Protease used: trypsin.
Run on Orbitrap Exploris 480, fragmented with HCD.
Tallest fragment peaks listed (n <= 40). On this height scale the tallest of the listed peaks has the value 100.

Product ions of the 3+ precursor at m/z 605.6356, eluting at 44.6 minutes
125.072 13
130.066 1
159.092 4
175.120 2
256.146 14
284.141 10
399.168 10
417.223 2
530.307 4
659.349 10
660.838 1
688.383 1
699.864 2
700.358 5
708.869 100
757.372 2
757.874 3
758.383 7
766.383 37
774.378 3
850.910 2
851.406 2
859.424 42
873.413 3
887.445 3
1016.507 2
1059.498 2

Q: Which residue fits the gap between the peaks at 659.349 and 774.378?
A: The match is aspartate (D): gap 115.029, residue mass 115.027.

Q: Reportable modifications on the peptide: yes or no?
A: No, there is none to report.

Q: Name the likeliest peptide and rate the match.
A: PWDPFRELDELQNR 99%

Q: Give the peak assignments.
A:
m/z 159.092: immonium W
m/z 175.120: y1
m/z 256.146: a2
m/z 284.141: b2
m/z 399.168: b3
m/z 417.223: y3
m/z 530.307: y4
m/z 659.349: y5
m/z 699.864: y11-H2O^2+
m/z 700.358: y11-NH3^2+
m/z 708.869: y11^2+
m/z 757.372: y12-H2O^2+
m/z 757.874: y12-NH3^2+
m/z 758.383: int(PFRELD)
m/z 766.383: y12^2+
m/z 774.378: y6
m/z 850.910: y13-NH3^2+
m/z 851.406: y13-NH3^2+ M+1
m/z 859.424: y13^2+
m/z 1016.507: y8

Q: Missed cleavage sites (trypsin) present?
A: 1 skipped, after R6.

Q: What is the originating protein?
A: Hsp20/alpha crystallin family protein (C3Y92_06050, A0A4P6HJQ2, Solidesulfovibrio carbinolicus), residues 6 to 19.

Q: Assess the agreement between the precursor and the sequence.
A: Theory gives m/z 605.6322; the error is then +5.6 ppm.

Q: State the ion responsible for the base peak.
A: The ion at m/z 708.869 is y11^2+, corresponding to the last 11 residues (PFRELDELQNR), charge 2+.